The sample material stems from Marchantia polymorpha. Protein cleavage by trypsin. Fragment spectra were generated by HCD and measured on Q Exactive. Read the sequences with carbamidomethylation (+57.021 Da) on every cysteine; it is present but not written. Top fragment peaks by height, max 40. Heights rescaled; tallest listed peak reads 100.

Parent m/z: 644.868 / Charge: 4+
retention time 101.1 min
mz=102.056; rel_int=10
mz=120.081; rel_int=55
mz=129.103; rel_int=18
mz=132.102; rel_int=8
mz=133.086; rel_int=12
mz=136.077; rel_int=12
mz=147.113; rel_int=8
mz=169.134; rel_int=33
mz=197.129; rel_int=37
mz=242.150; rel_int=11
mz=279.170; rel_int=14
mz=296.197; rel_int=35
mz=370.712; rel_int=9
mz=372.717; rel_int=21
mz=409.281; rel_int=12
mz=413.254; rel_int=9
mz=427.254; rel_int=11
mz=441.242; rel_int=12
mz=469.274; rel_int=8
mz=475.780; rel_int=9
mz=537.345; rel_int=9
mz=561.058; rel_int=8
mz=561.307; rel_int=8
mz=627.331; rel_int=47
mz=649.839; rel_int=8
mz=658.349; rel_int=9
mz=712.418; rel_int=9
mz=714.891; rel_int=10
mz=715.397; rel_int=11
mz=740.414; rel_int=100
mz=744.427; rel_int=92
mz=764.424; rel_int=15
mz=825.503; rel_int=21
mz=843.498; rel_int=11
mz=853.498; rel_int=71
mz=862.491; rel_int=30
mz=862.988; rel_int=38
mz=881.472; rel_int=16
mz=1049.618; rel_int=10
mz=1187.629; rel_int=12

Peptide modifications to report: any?
No modification to report.

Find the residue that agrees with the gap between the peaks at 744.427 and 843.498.
Subtraction gives 99.071, which matches the residue mass of valine (V) (99.068).

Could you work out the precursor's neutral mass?
First m/z − 1.00728, then × 4: 2575.443 Da.

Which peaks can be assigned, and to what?
102.06 -> immonium E; 129.10 -> y1-H2O+; 147.11 -> y1+; 169.13 -> internal PV-CO; 197.13 -> internal PV; 242.15 -> internal IQ; 296.20 -> internal PVV; 370.71 -> b6++; 372.72 -> y7++; 409.28 -> internal IPVV; 427.25 -> b7++; 475.78 -> b8++; 537.35 -> internal PVVIQ; 627.33 -> b5+; 649.84 -> y12-NH3++; 658.35 -> y12++; 712.42 -> a6+; 714.89 -> y13++; 715.40 -> y13++ M+1; 740.41 -> b6+; 744.43 -> y7+; 764.42 -> y14++; 825.50 -> a7+; 843.50 -> y8+; 853.50 -> b7+; 862.49 -> y16++; 862.99 -> y16++ M+1; 1049.62 -> b9+; 1187.63 -> y11+

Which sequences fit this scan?
#1 LMRPEIIPVVIQTNEVPSGKVEK (confidence 99%)

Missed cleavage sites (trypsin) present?
The peptide has 1, after K20.

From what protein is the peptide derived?
S1 motif domain-containing protein (AXG93_4080s1040, A0A176VUZ3), residues 415 to 437.